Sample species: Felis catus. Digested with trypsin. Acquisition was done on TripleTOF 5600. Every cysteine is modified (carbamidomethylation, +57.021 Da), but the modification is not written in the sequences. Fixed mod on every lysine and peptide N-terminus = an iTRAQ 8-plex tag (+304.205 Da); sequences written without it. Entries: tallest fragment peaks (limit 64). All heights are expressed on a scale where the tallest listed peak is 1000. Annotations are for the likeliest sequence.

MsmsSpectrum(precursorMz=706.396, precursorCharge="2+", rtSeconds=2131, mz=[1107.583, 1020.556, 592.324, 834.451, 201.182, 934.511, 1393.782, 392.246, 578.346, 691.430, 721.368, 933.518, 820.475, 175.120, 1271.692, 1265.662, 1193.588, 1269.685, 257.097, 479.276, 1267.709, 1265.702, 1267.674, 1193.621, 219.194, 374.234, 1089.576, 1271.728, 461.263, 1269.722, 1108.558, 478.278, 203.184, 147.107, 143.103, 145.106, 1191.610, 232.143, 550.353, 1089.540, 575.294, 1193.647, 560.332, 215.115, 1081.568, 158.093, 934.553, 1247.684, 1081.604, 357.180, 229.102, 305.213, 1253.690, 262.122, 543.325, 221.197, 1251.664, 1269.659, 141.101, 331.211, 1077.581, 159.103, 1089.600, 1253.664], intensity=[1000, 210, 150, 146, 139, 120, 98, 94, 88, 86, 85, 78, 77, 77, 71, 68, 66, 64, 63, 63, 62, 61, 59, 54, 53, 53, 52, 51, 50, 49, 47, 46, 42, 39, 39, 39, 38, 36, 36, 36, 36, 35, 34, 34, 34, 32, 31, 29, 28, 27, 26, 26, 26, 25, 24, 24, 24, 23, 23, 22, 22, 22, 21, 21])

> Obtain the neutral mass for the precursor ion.
From (m/z − 1.00728) × 2 we get 1410.777 Da.

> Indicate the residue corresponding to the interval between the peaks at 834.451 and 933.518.
They sit 99.067 apart, and that matches valine (V) (residue mass 99.068).

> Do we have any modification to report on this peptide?
The answer is no.

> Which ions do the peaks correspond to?
y1-NH3	158.09
y1	175.12
y2-NH3	215.12
y2	232.14
whole tag	305.21
y3	331.21
internal LEN	357.18
b1	392.25
b2-H2O	461.26
y4	478.28
b2	479.28
a3	550.35
b3-H2O	560.33
y5-NH3	575.29
b3	578.35
y5	592.32
b4	691.43
y6	721.37
b5	820.48
y7	834.45
y8	933.52
b6	934.51
y9	1020.56
b7	1081.57

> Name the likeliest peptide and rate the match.
SSVLENFVGR [confident]